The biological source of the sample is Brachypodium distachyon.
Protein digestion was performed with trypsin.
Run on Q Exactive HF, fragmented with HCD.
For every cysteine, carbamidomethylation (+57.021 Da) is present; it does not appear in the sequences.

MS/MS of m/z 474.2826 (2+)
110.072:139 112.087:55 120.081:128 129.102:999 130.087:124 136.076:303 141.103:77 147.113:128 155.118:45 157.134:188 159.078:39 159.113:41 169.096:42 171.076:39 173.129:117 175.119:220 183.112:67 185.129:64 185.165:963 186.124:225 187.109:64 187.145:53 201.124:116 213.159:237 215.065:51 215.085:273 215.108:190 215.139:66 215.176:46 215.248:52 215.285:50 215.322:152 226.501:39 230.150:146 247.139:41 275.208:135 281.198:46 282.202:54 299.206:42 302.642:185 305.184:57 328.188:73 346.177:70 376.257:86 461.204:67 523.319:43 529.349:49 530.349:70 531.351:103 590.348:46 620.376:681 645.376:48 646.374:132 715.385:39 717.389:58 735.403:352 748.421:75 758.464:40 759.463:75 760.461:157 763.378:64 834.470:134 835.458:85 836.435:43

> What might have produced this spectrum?
IVDPFTKK, probability 0.99

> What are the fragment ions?
129.10  y1-18
185.17  a2
620.38  y5
735.40  y6
213.16  b2
275.21  y2
834.47  y7
120.08  imm(F)
147.11  y1
130.09  y1-17
376.26  y3
328.19  b3
346.18  internal PFT
461.20  internal DPFT
717.39  y6-18
523.32  y4